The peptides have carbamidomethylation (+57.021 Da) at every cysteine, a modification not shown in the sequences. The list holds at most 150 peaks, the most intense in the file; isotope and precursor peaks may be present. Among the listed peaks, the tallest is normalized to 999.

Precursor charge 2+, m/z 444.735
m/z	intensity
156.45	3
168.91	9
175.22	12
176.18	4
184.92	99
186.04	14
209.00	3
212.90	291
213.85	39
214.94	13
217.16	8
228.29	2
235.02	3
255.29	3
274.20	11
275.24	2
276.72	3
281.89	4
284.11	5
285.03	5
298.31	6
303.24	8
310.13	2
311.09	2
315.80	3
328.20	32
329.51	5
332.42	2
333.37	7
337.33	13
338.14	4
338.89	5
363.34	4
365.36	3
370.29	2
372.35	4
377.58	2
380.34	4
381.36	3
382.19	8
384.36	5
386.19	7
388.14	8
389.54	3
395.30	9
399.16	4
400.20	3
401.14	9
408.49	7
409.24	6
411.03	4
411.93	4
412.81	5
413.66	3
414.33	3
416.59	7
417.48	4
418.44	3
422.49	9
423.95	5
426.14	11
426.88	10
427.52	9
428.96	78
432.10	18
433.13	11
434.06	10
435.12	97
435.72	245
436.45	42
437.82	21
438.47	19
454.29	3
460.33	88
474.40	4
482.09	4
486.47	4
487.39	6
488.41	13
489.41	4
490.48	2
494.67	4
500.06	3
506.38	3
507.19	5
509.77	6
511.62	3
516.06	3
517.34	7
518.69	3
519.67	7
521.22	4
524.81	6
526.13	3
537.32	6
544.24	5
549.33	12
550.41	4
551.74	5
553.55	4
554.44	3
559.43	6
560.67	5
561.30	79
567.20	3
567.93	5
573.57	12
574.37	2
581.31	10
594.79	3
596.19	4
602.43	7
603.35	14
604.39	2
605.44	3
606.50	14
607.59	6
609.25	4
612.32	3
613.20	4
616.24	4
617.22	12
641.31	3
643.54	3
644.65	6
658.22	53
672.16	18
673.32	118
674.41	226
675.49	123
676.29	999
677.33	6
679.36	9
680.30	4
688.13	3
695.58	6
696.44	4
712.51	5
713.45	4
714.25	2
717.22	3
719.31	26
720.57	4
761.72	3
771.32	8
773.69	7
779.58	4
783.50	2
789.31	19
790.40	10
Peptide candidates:
1. VIDTPGMR (0.99)
Modifications: none
Monoisotopic mass: 887.4535 Da
Backbone bonds with an ion: 3 of 7
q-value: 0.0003
Protein's organism: Akkermansia muciniphila
Measured neutral mass: 887.455 Da
Fragment matches:
ion	m/z
a2	184.92
b2	212.90
b3	328.20
parent-H2O 2+	435.72
y4	460.33
y5	561.30
y6-H2O	658.22
y6	676.29
y6 isotope	677.33

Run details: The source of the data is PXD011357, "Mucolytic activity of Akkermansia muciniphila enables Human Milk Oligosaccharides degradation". Sample: Akkermansia muciniphila ATCC BAA-835. Cell pellets lysed in SDS/DTT buffer by sonication; 40 µg protein run on a Bis-Tris gel, each lane cut into 3 slices, in-gel trypsin digestion; nLC-MS/MS on LTQ-Orbitrap XL, MaxQuant label-free quantification. Recorded for this sample: strain: Muc T (ATCC BAA-835); material: cells; genotype: wild type; medium: basal medium with 0.5% purified mucin; time: 15 h. The enzyme used for digestion was trypsin. The fragmentation method was CID. MS2 resolution: low (0.5 m/z tolerance).